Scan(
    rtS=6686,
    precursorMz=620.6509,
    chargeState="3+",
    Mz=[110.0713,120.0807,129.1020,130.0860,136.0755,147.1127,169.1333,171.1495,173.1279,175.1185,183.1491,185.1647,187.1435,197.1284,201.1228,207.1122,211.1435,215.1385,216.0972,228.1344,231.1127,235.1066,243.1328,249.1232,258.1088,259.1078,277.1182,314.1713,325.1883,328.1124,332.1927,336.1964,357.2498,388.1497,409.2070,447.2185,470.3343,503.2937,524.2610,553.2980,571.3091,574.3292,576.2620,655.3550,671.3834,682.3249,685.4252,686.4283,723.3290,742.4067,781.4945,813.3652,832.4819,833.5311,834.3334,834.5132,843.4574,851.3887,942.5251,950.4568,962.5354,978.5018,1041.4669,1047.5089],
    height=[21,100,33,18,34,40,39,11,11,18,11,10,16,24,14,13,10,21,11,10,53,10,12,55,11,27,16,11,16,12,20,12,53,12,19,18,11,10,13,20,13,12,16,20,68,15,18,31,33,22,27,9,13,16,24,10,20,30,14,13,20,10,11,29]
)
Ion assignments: 120.0807 -> F immonium, 147.1127 -> y1+, 129.1020 -> y1-H2O+, 723.3290 -> y6+, 851.3887 -> y7+, 1047.5089 -> y9+, 197.1284 -> b2-H2O+, 215.1385 -> b2+, 332.1927 -> y3+, 553.2980 -> b6-H2O+, 447.2185 -> y4+, 130.0860 -> y1-NH3+, 187.1435 -> a2+, 325.1883 -> int. PVQ, 576.2620 -> y5+, 571.3091 -> b6+, 950.4568 -> y8+, 524.2610 -> y9++, 258.1088 -> int. ADA, 314.1713 -> int. ALE
Ranked matches:
1. LTVADALEPVQFEDGQK - 99%
Formula: C82H130N20O29
Monoisotopic mass: 1858.9313 Da
Mass error: -0.2 ppm
Cleavages seen: 10 of 16
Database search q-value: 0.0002
Organism: Mus musculus
Order not shown by the fragments: L1-T2, V3-A6, L7-E8, G15-Q16

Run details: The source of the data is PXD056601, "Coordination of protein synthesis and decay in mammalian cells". The material is from Mus musculus. Proteins were digested with trypsin. Which instrument and fragmentation? Orbitrap Exploris 480 and HCD.